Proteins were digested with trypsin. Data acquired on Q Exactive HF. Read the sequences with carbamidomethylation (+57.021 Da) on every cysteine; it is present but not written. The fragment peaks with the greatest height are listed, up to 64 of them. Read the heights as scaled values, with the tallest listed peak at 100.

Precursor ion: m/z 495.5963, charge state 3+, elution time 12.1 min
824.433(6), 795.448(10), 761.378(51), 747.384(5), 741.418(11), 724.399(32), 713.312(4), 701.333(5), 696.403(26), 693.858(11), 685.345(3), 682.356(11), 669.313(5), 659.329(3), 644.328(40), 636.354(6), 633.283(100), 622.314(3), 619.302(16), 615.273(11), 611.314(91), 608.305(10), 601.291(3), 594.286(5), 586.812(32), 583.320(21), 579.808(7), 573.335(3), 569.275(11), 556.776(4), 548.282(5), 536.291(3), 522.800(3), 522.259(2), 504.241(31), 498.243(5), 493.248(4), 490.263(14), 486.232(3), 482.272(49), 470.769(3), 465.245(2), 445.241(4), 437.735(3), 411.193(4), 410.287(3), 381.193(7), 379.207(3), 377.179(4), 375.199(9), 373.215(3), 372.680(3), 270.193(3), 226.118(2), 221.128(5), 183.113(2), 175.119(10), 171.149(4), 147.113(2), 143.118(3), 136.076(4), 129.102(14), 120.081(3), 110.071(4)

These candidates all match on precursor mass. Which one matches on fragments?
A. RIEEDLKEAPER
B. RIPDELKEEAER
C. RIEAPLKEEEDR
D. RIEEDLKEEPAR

RIPDELKEEAER, choice B. Match counts for b and y ions: 4 for A, 11 for B, 3 for C and 4 for D.

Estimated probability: 99%
Fragment annotation: 175.119 = y_1 | 270.193 = b_2 | 372.680 = y_6-NH3 2+ | 375.199 = y_3 | 381.193 = y_6 2+ | 437.735 = y_7 2+ | 465.245 = b_4-NH3 | 482.272 = b_4 | 486.232 = y_4-H2O | 493.248 = y_8-H2O 2+ | 504.241 = y_4 | 583.320 = a_5 | 594.286 = b_5-NH3 | 611.314 = b_5 | 615.273 = y_5-H2O | 633.283 = y_5 | 696.403 = a_6 | 724.399 = b_6 | 761.378 = y_6